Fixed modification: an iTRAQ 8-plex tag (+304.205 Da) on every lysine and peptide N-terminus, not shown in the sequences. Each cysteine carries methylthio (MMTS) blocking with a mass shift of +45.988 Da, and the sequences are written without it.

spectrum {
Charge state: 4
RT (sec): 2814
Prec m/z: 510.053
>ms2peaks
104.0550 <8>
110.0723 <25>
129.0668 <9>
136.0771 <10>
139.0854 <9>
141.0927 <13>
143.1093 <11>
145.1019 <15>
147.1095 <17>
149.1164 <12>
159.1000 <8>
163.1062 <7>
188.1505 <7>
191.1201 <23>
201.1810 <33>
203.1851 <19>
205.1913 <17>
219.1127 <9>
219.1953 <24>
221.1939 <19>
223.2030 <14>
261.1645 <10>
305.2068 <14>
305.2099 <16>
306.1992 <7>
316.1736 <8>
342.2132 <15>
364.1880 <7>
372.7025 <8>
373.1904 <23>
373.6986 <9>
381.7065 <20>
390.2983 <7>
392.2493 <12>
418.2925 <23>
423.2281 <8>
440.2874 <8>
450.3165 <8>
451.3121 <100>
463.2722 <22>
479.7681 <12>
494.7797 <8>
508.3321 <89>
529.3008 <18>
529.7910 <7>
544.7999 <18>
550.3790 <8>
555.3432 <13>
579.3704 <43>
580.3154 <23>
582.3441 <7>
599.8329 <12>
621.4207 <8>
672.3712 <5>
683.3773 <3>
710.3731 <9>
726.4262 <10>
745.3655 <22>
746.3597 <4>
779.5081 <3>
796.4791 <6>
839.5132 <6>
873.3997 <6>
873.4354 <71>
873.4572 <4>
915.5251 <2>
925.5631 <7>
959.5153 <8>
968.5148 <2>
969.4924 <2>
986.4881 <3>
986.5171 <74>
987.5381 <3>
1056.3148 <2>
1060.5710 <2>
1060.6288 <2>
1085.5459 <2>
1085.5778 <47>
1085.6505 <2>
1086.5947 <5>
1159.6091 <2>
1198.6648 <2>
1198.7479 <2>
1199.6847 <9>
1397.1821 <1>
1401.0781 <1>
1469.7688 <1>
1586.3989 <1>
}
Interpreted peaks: 110.0723 = H immonium, 219.1127 = internal FA, 305.2099 = tag ion, 364.1880 = b4-18^2, 373.1904 = b4^2, 392.2493 = b1, 451.3121 = y1, 508.3321 = y2, 529.3008 = b2, 579.3704 = y3, 599.8329 = b8^2, 726.4262 = y4, 745.3655 = b4, 839.5132 = y5, 873.4354 = b5, 968.5148 = b6-18, 969.4924 = b6-17, 986.5171 = b6, 1085.5778 = b7, 1198.6648 = b8
Peptide: SHTDQLVLIFAGK [0.99]
Modified residues: only the fixed ones; Molecular formula: C79[13C]14H153N23[15N]2O25; Intensity explained: 48%; Bond coverage: 11 of 12; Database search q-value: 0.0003; Source protein: Ubiquilin-1 (UBQLN1, Q9UMX0); Organism: Homo sapiens; Neutral mass: 2036.183 Da

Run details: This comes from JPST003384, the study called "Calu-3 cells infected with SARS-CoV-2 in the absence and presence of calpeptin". The sample was obtained from Homo sapiens. Sample details: strain: Calu-3; material: cells. Proteins were subjected to digestion with trypsin. Mass spectrometer: TripleTOF 5600.